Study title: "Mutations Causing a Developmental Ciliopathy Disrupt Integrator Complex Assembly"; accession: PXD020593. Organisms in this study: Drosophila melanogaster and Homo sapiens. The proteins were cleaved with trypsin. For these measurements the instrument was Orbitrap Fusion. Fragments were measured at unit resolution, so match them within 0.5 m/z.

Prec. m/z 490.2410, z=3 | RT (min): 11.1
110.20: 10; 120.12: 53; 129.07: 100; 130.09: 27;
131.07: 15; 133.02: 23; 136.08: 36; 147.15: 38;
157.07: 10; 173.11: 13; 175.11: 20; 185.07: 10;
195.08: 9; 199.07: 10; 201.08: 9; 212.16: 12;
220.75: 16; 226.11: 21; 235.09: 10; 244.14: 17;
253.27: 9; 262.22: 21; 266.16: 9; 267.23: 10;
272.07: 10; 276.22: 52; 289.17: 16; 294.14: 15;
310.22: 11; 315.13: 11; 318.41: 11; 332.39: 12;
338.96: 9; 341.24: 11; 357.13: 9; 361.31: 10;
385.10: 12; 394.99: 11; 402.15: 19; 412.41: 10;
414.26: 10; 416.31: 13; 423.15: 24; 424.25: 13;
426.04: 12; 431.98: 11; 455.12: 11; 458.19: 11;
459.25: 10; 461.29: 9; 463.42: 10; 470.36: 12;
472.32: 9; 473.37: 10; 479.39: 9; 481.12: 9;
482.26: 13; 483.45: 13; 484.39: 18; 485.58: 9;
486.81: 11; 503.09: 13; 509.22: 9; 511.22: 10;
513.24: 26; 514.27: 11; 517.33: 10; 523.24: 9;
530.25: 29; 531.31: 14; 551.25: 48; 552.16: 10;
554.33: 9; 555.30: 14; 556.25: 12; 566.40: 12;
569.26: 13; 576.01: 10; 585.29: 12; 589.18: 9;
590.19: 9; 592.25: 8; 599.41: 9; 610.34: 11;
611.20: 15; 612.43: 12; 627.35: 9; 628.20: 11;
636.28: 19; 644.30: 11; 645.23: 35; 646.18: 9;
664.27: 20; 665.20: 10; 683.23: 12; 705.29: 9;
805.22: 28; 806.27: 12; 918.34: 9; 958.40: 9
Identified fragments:
ion	m/z
a1+	129.07
b4++	276.22
b4+	551.25
y5+	645.23
y4+	530.25
y6+	805.22
y4-NH3+	513.24
b3+	423.15
y1+	175.11
b5+	664.27
y3+	402.15
y2+	289.17
b2+	294.14
b3++	212.16
y6+ isotope	806.27
b7++	470.36
y4-NH3+ isotope	514.27
b4+ isotope	552.16
b5+ isotope	665.20
y2-NH3+	272.07
y1-H2O+	157.07
a2+	266.16
y7+	918.34
y5+ isotope	646.18
Putative IDs:
* RHEQLC(+57.02)DQLNR	99%
PTMs: carbamidomethylation on C6
From protein: Protein suppressor of sable (su(sable), P22293)
Protein positions: 420-430
Taxon: Drosophila melanogaster
Neutral mass: 1467.701 Da
Residues the ladder does not order: R1-H2